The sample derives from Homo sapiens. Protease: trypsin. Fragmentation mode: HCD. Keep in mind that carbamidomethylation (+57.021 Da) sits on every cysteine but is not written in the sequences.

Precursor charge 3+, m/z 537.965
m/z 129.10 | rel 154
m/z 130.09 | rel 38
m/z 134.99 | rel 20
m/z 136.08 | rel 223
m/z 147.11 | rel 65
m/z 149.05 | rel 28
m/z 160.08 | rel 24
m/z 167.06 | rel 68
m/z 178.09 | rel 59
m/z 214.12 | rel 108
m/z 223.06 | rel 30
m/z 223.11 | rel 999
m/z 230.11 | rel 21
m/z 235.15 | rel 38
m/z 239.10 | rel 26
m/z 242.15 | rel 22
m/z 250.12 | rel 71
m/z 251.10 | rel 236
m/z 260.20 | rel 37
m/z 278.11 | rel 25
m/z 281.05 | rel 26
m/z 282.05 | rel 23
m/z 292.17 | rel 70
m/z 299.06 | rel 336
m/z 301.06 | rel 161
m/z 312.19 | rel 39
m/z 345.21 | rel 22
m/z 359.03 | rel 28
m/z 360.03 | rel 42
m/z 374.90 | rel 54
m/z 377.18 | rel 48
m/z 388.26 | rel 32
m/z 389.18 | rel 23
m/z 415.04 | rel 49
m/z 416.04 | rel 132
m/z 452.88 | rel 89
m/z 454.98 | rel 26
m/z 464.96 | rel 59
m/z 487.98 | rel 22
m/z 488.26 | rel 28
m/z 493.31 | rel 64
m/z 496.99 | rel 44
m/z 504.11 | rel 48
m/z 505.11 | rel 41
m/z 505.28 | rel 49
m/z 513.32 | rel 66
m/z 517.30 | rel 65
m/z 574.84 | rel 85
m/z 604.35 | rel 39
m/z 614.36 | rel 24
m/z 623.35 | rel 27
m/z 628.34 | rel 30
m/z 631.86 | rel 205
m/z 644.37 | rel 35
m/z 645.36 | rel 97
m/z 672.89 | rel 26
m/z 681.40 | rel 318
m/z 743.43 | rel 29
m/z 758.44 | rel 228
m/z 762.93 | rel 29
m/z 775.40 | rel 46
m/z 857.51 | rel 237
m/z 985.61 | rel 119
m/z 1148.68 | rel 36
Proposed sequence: SYVNYKVLQEQIK
Probability: 99%
Not ruled out: none found
Chemical formula: C74H118N18O22
Intensity explained: 67%
Bond coverage: 12 of 12
Species: Homo sapiens
Neutral mass: 1610.873 Da
Fragment assignments: 223.11 (a2), 681.40 (y11 2+), 857.51 (y7), 251.10 (b2), 758.44 (y6), 136.08 (Imm-Y), 631.86 (y10 2+), 129.10 (y1-H2O), 985.61 (y8), 214.12 (internal-VN), 645.36 (y5), 574.84 (y9 2+), 250.12 (internal-NY-CO), 292.17 (internal-YK), 517.30 (y4), 147.11 (y1), 493.31 (y8 2+), 505.28 (internal-VNYK), 377.18 (internal-YVN), 130.09 (y1-NH3), 260.20 (y2), 1148.68 (y9), 388.26 (y3), 628.34 (y5-NH3), 762.93 (y12 2+), 623.35 (y10-NH3 2+), 672.89 (y11-NH3 2+), 278.11 (internal-NY), 242.15 (internal-LQ)